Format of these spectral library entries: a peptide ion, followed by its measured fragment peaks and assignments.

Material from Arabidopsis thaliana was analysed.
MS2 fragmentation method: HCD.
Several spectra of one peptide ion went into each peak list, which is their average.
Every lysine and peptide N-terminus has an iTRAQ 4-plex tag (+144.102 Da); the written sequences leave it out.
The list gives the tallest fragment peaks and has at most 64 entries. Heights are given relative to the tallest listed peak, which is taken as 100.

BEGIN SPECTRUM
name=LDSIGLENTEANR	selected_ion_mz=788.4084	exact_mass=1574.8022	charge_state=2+
#ProductMz	Abundance (%)	ion
143.118	5
145.109	100	intact tag
158.092	11	y1-NH3
175.119	38	y1
216.098	7	int NT
230.198	20	a1
239.139	67
255.108	8
258.193	25	b1
272.135	13	y2-NH3
289.162	6	y2
291.216	29
326.147	5
328.186	23
343.174	7	y3-NH3
348.236	46
360.199	31	y3
373.221	74	b2
432.257	26	a3
442.242	66	b3-H2O
460.252	42	b3
461.322	24
527.329	6
545.341	12
555.325	14	b4-H2O
590.292	6	y5
630.357	26	b5
687.307	8	y6-NH3
704.332	19	y6
833.380	10	y7
1003.479	38	y9
1116.563	7	y10
1203.597	18	y11
1318.626	6	y12
END SPECTRUM
ID confidence: high, 99%

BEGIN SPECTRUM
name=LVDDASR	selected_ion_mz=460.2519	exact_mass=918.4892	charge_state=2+
#ProductMz	Abundance (%)	ion
101.088	4
130.061	9
130.098	3
136.076	3
145.109	84	intact tag
157.108	3	y1-H2O
158.092	38	y1-NH3
159.076	7	int AS
175.119	68	y1
185.165	9
186.113	6
187.072	2	int DA
202.119	4
203.104	2
210.087	4
213.160	4
215.103	3	int VD
227.114	5
230.199	16	a1
231.062	6	int DD
244.141	2	y2-H2O
245.125	22	y2-NH3
256.093	3	int DAS-H2O
258.194	26	b1
262.152	6	y2
268.142	4
274.104	4	int DAS
291.215	7
296.173	3
297.177	4
298.105	5
298.152	5
302.098	10	int DDA
303.179	2
314.179	5
315.178	14	y3-H2O
316.163	9	y3-NH3
328.187	2
330.129	11	int VDD
331.210	2
333.188	100	y3
343.172	2
357.261	6	b2
371.120	4
373.172	3
389.130	3	int DDAS
401.168	3	int VDDA
402.243	3
413.174	2
415.188	2
430.204	5	y4-H2O
431.187	6	y4-NH3
443.212	3
448.215	58	y4
472.288	17	b3
546.216	5	y5-NH3
563.242	13	y5
587.316	29	b4
644.300	3	y6-H2O
658.354	4	b5
662.310	30	y6
757.388	4
758.367	2
775.395	49
END SPECTRUM
ID confidence: high, 99%